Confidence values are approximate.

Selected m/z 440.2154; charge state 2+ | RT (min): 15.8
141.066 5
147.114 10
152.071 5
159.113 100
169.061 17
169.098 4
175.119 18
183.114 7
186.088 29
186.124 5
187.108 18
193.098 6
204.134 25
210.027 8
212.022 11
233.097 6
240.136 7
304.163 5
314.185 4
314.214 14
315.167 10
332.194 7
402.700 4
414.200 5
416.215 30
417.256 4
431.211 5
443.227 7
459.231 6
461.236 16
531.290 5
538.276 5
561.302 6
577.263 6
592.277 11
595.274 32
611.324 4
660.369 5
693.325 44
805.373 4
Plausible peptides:
  SVTMEQGK	99%
Modified residues: none
Chemical formula: C35H62N10O14S
Bonds covered: 6 of 7
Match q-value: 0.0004
From protein: methylmalonate-semialdehyde dehydrogenase (CoA acylating) (CHLRE_16g675650v5, A8J3L9)
Neutral mass: 878.416 Da
Order not shown by the fragments: S1-V2
Explained peaks:
147.11: y1
159.11: a2
169.10: b2-H2O
186.09: int. QG
186.12: y2-H2O
187.11: b2
204.13: y2
233.10: int. TM
314.19: y3-H2O
315.17: y3-NH3
332.19: y3
431.21: precursor-H2O++
443.23: y4-H2O
461.24: y4
592.28: y5
693.33: y6

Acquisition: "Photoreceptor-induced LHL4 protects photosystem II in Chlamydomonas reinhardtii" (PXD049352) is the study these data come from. Biological source: Chlamydomonas reinhardtii. The study examines how the LHC-like protein LHL4, induced by UV-B and blue light photoreceptor signalling in Chlamydomonas reinhardtii, protects photosystem II under light stress. Crosslinking mass spectrometry was applied to LHL4-containing blue native gel bands from thylakoids to map its interaction with monomeric photosystem II core complexes. Digest: trypsin. Run on Orbitrap Exploris 480.